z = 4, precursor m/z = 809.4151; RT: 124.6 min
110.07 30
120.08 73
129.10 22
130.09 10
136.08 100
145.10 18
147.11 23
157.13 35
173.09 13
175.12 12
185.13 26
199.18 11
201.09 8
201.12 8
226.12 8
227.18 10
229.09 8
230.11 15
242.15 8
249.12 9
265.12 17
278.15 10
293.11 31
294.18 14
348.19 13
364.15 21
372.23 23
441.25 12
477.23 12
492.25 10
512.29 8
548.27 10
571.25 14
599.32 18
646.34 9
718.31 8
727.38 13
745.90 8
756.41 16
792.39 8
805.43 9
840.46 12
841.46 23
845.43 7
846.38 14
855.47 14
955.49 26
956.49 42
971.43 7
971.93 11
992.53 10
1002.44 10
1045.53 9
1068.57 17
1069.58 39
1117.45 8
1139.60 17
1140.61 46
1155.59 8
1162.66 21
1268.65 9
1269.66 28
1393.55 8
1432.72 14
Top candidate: TAGLSLLAEERQENLPDEIYHVYSFALR
Confidence: 90%
PTMs: none | Elemental formula: C145H224N38O46 | Monoisotopic mass: 3233.6357 Da | Explained intensity: 28% | Bonds covered: 7 of 27 | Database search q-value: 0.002 | From protein: N-terminal Xaa-Pro-Lys N-methyltransferase 1 (Ntmt1, Q8R2U4) | Residues: 196-223 | Protein's organism: Mus musculus | Observed mass: 3233.631 Da | Residues the ladder does not order: T1-A2, L4-I19, Y23-L27
Peaks accounted for: 110.07 [H immonium], 120.08 [F immonium], 136.08 [Y immonium], 145.10 [a2+], 173.09 [b2+], 175.12 [y1+], 230.11 [b3+], 242.15 [int. AGL], 756.41 [y6+], 855.47 [y7+], 992.53 [y8+], 1155.59 [y9+]
Apparently also in the isolation window: ALYEALDLQSAFFK (2+, m/z 808.42): 147.11 [y1+], 185.13 [b2+], 294.18 [y2+], 348.19 [b3+], 441.25 [y3+], 477.23 [b4+], 512.29 [y4+], 548.27 [b5+], 599.32 [y5+], 727.38 [y6+], 840.46 [y7+], 955.49 [y8+], 1068.57 [y9+], 1139.60 [y10+], 1268.65 [y11+]

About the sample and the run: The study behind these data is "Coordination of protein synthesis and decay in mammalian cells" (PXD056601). Source species: Mus musculus. Protease: trypsin. Spectra were recorded on Orbitrap Exploris 480 using HCD fragmentation.